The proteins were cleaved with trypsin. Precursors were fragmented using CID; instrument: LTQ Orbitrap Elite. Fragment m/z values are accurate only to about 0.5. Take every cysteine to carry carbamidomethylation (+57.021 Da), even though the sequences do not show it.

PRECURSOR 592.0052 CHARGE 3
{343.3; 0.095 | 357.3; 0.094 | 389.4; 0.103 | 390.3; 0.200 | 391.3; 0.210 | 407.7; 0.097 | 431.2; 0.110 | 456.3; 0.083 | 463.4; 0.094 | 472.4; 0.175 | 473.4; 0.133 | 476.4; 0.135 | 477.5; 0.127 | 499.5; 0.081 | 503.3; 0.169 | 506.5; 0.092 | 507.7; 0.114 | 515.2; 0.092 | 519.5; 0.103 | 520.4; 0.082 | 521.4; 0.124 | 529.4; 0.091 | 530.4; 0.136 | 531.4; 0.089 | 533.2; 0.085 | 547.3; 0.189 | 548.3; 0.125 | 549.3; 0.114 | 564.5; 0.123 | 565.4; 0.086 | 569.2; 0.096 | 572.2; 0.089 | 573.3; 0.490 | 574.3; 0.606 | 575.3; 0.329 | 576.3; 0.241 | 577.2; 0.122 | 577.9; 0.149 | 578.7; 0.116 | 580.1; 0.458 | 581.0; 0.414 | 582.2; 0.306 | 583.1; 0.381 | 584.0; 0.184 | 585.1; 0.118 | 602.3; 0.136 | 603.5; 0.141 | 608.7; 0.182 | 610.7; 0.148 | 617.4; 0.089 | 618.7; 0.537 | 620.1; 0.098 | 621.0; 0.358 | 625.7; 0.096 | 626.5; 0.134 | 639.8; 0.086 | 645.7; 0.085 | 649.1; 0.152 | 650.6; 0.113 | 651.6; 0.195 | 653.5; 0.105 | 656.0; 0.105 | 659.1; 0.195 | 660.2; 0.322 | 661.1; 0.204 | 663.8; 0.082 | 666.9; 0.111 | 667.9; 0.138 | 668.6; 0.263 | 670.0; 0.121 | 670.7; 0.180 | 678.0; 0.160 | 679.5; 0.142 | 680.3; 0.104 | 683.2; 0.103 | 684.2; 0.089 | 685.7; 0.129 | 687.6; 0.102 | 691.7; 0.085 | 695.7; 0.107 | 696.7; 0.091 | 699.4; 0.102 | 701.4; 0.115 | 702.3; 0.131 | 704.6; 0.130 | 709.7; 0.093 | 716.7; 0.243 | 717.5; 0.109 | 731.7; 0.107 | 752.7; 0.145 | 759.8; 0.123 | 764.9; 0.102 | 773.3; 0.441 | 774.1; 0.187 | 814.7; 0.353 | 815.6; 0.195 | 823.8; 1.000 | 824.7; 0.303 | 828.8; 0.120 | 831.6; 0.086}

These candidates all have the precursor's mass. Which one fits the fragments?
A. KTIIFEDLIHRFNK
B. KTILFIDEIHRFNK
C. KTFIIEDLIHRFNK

Candidate B. For the b and y ions, the match counts are 13 for A, 15 for B and 10 for C.

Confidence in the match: 99%
Peak annotations: {"b3+": 343.3, "b4+": 456.3, "y4+": 564.5, "b5+": 603.5, "y10++": 660.2, "y5+": 701.4, "y12++": 773.3, "y13++": 823.8, "b7+": 831.6}